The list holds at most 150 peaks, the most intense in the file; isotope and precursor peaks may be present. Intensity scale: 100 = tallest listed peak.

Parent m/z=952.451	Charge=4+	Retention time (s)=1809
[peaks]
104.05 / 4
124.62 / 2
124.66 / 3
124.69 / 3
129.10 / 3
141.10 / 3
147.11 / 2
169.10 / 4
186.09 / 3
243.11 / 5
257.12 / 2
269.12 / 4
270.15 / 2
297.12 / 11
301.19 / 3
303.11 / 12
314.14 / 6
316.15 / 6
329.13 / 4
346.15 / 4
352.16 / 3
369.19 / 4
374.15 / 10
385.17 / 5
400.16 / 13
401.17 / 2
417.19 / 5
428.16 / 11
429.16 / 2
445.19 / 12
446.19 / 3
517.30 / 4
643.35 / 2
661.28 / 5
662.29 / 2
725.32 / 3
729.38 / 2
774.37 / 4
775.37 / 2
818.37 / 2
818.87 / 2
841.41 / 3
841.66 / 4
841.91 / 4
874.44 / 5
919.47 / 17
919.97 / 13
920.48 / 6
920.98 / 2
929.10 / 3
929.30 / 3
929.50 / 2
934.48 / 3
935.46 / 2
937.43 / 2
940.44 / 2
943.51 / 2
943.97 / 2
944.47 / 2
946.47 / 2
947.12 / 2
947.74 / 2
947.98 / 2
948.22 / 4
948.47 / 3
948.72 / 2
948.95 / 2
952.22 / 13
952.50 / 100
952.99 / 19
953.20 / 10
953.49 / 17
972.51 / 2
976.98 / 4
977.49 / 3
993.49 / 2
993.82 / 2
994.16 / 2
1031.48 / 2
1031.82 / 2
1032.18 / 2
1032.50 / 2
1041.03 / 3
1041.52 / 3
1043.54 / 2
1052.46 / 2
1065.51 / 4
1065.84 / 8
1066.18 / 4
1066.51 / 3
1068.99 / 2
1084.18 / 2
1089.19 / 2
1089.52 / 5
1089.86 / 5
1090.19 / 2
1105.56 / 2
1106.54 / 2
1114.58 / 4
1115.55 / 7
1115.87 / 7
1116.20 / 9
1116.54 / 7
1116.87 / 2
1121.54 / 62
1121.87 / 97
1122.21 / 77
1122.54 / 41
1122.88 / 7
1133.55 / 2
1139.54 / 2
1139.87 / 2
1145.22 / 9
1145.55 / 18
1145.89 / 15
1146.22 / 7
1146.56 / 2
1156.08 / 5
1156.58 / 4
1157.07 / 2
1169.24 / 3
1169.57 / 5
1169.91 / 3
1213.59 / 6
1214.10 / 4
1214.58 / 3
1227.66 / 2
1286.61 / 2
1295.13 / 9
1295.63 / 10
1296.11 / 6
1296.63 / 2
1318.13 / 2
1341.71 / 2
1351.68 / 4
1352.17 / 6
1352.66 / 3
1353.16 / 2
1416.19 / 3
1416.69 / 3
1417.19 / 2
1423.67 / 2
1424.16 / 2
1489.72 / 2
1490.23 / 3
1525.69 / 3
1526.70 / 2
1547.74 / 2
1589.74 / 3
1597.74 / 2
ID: MGNAAPATDFEIYDTEKDPQEAANLAASRPDLQEK
Posterior probability: 99%
PTMs: none | Chemical formula: C162H252N44O60S | Calculated mass: 3805.7741 Da | Explained intensity: 61% | Backbone bonds with an ion: 23 of 34 | Protein match: Sulfatase (Amuc_0953, B2UQQ0) | Location: 963-997 | Precursor neutral mass: 3805.775 Da | Stretches of unproven order: M1-N3, T8-D9, P19-A23, S28-R29, P30-D31, L32-E34
Peak assignments: 147.11 y1, 517.30 y4, 729.38 y6, 972.51 y8, 1043.54 y9, 1114.58 y10, 1227.66 y11, 1341.71 y12, 919.47 y17 2+, 976.98 y18 2+, 1041.03 y19 2+, 1105.56 y20 2+, 1156.08 y21 2+, 1213.59 y22 2+, 1295.13 y23 2+, 1351.68 y24 2+, 1416.19 y25 2+, 1489.72 y26 2+, 993.49 y26 3+, 1597.74 y28 2+, 1065.51 y28 3+, 1089.19 y29 3+, 1121.54 y30 3+, 1145.22 y31 3+, 303.11 b3, 374.15 b4, 445.19 b5, 129.10 y1-H2O, 1286.61 y23-NH3 2+, 428.16 b5-NH3, 346.15 a4, 417.19 a5, 141.10 internal-AP-CO, 169.10 internal-AP, 186.09 internal-NA, 243.11 internal-GNA, 257.12 internal-NAA, 270.15 internal-PAT, 314.14 internal-GNAA, 369.19 internal-RPD, 385.17 internal-PATD, 661.28 internal-PATDFE, 104.05 M immonium, 429.16 b5-NH3 isotope, 446.19 b5 isotope, 919.97 y17 2+ isotope, 920.48 y17 2+ 2nd isotope, 920.98 y17 2+ 3rd isotope, 993.82 y26 3+ isotope, 994.16 y26 3+ 2nd isotope, 1065.84 y28 3+ isotope, 1066.18 y28 3+ 2nd isotope, 1066.51 y28 3+ 3rd isotope, 1089.52 y29 3+ isotope, 1089.86 y29 3+ 2nd isotope, 1090.19 y29 3+ 3rd isotope, 1121.87 y30 3+ isotope, 1122.21 y30 3+ 2nd isotope, 1122.54 y30 3+ 3rd isotope, 1145.55 y31 3+ isotope, 1145.89 y31 3+ 2nd isotope, 1146.22 y31 3+ 3rd isotope, 1156.58 y21 2+ isotope, 1214.10 y22 2+ isotope, 1295.63 y23 2+ isotope, 1352.17 y24 2+ isotope, 1352.66 y24 2+ 2nd isotope, 1353.16 y24 2+ 3rd isotope, 1416.69 y25 2+ isotope, 1417.19 y25 2+ 2nd isotope, 1490.23 y26 2+ isotope

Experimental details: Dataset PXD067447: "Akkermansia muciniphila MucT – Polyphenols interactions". Sample: Akkermansia muciniphila ATCC BAA-835. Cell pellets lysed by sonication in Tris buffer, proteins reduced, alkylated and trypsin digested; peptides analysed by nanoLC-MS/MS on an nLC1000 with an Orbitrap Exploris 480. Experimental condition: strain: MucT (ATCC BAA-835); material: cells; medium: basal medium; treatment: vehicle control; time: 21 h. The digestion used trypsin. How were the spectra acquired? On Orbitrap Exploris 480, using HCD.